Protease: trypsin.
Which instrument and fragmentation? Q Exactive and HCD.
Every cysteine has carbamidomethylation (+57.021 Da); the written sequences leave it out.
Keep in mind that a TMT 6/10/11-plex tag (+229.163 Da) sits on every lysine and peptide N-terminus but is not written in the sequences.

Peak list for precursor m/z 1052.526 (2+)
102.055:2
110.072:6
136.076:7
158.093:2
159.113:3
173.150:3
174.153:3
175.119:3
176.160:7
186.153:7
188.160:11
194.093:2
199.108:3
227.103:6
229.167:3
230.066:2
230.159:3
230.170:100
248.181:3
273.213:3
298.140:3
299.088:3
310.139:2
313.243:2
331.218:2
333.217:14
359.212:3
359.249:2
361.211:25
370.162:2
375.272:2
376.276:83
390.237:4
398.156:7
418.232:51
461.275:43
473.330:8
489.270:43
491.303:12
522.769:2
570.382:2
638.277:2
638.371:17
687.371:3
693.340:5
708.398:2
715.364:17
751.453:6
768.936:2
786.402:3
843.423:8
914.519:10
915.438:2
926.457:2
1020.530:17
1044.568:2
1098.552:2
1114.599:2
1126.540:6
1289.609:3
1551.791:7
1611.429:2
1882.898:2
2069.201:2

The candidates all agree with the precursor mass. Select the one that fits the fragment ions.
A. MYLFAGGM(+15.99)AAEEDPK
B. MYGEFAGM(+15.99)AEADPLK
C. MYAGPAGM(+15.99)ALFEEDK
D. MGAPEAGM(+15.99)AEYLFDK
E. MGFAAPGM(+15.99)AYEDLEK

D, that is, MGAPEAGM(+15.99)AEYLFDK. Matched ions (b and y): 3 for A, 2 for B, 3 for C, 12 for D and 3 for E.

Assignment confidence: almost certain
Peak assignments: intact tag 230.170, y1 376.276, b2 418.232, b3 489.270, a3 461.275, b1 361.211, b5 715.364, prec-CH4SO++ 1020.530, y3 638.371, a1 333.217, y2 491.303, y5 914.519, b7 843.423, y12-CH4SO 1551.791, Y immonium 136.076, y4 751.453, internal-PE 227.103, b10-CH4SO 1126.540, a2 390.237, a5 687.371, b6 786.402, internal-PE-CO 199.108, internal-APE 298.140, b11-CH4SO 1289.609, y7 1114.599, E immonium 102.055, y1-NH3 359.249, b8-CH4SO 926.457